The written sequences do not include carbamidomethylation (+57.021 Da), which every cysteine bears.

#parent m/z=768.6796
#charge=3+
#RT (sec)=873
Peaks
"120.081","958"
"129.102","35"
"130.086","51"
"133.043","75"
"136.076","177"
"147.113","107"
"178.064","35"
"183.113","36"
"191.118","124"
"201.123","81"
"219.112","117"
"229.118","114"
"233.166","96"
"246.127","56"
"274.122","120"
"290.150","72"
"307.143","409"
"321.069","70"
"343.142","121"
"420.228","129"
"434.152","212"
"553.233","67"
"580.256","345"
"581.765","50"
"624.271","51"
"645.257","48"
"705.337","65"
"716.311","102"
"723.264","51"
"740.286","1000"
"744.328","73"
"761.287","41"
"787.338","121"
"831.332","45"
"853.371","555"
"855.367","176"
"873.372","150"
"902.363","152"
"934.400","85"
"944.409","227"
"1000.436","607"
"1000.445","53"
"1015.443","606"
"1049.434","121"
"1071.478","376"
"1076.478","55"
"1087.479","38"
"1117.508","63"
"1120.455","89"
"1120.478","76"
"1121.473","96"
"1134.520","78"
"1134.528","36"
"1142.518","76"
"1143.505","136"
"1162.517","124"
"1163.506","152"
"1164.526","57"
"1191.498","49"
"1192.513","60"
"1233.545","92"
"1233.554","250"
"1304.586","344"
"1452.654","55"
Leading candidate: IDYGTGHEAAFAAFLCCLCK
Match confidence: 99%
Not ruled out: -
PTMs: only the fixed ones
Theoretical neutral mass: 2303.0173 Da
Intensity explained: 72%
Cleavages seen: 14 of 19
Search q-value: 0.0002
Residues whose order the peaks leave open: I1-D2, Y3-H7
Fragment matches:
| m/z | ion |
|---|---|
| 147.113 | y1 |
| 307.143 | y2 |
| 420.228 | y3 |
| 580.256 | y4 |
| 740.286 | y5 |
| 853.371 | y6 |
| 1000.445 | y7 |
| 1071.478 | y8 |
| 1142.518 | y9 |
| 229.118 | b2 |
| 744.328 | b7 |
| 873.372 | b8 |
| 944.409 | b9 |
| 1015.443 | b10 |
| 1162.517 | b11 |
| 581.765 | b11^2 |
| 1233.554 | b12 |
| 1304.586 | b13 |
| 129.102 | y1-18 |
| 130.086 | y1-17 |
| 723.264 | y5-17 |
| 855.367 | b8-18 |
| 201.123 | a2 |
| 1134.520 | a11 |
| 191.118 | AF-28 internal |
| 219.112 | AF internal |
| 246.127 | LC-28 internal |
| 274.122 | LC internal |
| 290.150 | AAF internal |
| 321.069 | CC internal |
| 434.152 | LCC internal |
| 120.081 | imm. F |
| 133.043 | imm. C(cam) |
| 136.076 | imm. Y |

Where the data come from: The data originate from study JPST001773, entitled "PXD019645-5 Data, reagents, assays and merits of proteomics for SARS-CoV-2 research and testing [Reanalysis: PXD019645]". The sample was digested using trypsin. Analysis was carried out on Orbitrap Fusion Lumos.